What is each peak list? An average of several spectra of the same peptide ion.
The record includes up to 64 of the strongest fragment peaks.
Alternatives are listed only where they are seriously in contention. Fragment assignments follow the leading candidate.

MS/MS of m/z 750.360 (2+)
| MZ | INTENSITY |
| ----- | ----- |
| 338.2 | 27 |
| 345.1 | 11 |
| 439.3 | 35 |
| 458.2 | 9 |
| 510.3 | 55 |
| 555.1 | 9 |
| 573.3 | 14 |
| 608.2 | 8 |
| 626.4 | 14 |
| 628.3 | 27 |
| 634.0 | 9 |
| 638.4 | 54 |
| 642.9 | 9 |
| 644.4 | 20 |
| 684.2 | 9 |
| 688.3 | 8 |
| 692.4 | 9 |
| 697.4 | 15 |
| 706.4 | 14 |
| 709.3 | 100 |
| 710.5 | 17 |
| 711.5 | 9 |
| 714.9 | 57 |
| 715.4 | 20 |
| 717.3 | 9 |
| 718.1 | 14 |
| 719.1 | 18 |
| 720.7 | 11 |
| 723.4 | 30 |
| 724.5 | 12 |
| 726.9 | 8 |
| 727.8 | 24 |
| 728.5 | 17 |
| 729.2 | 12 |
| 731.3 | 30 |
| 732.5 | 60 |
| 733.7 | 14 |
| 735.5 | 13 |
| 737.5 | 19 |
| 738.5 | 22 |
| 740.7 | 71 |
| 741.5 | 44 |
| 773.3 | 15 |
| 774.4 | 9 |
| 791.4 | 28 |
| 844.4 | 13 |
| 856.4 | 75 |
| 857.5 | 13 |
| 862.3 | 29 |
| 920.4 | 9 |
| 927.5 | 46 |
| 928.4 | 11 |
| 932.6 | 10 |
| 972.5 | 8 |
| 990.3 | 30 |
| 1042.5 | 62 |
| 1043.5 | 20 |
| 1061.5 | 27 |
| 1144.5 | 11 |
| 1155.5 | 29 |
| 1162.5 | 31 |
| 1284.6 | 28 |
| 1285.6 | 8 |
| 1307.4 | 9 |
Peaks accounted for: 338.2 y2 +YR, 439.3 y3 +T, 510.3 y4 +A, 638.4 y5 +Q, 709.3 y6 +A, 856.4 y7 +F, 927.5 y8 +A, 1042.5 y9 +D, 1155.5 y10 +L, 1284.6 y11 +E, 642.9 y11^2, 345.1 b3 +SQE, 458.2 b4 +L, 573.3 b5 +D, 644.4 b6 +A, 791.4 b7 +F, 862.3 b8 +A, 1061.5 b10 +QA, 1162.5 b11 +T, 773.3 b7-H2O, 844.4 b8-H2O, 972.5 b9-H2O, 1144.5 b11-H2O, 774.4 b7-H2O 13C, 857.5 y7 13C, 928.4 y8 13C, 1285.6 y11 13C
Best hit: SQELDAFAQATYR - 0.99
Mods: none
Monoisotopic mass: 1498.7052 Da
Share of listed intensity explained: 52%
Bonds covered: 10 of 12
Protein match: SWI/SNF and RSC complexes subunit ssr1 (ssr1, O13788)
Residues: 466-478
Taxon: Schizosaccharomyces pombe

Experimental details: Sample source (organism): Schizosaccharomyces pombe. Peptide fragmentation: CID. Fragment masses are of low resolution, good to about 0.5 m/z.